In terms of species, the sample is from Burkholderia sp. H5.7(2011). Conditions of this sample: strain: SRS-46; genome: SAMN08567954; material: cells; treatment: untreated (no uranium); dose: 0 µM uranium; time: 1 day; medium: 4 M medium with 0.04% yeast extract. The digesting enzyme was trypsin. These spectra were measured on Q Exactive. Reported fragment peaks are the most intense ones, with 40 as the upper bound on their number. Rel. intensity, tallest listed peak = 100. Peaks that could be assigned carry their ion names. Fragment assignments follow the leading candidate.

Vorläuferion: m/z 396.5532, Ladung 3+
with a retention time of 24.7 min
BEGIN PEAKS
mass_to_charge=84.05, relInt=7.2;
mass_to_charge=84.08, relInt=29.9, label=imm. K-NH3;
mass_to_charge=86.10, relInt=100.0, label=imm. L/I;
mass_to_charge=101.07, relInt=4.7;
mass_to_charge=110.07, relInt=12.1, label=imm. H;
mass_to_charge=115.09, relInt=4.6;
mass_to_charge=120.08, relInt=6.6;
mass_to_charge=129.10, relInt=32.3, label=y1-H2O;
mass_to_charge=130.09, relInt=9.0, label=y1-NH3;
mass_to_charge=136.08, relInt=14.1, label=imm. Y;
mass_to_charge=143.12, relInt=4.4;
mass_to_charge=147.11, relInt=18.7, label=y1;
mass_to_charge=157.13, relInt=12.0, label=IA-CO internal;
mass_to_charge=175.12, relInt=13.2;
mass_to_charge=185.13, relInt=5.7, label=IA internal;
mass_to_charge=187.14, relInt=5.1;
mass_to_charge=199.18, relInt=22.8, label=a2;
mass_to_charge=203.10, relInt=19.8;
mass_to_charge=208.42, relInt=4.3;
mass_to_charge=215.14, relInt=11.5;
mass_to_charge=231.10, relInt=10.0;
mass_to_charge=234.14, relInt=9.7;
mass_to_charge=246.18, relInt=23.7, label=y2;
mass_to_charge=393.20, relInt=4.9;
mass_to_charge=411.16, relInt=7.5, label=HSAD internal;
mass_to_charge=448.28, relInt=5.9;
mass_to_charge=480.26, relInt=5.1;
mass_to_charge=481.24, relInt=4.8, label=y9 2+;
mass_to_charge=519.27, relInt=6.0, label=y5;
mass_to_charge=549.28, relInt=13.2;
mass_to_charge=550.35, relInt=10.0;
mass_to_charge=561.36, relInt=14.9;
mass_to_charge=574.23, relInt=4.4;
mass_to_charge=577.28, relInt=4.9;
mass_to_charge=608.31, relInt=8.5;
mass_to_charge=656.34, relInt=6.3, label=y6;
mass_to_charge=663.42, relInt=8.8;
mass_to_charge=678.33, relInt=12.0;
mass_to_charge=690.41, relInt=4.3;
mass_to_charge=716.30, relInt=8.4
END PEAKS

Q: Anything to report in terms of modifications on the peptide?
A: Negative.

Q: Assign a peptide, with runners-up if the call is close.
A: LIAAYHSADVK
Estimated confidence: 0.99

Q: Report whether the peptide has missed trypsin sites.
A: Count: 0.

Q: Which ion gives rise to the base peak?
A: m/z 86.10, ion imm. L/I, the immonium ion of leucine or isoleucine.

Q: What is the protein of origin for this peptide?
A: MetQ/NlpA family ABC transporter substrate-binding protein (JAO13_05520, A0A8I1DLZ4, Burkholderia cepacia), residues 239 to 249; number of other genes with the same peptide: 7.

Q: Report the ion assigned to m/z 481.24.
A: What appears at m/z 481.24 is y9 2+, namely the last 9 residues (AAYHSADVK), charge 2+.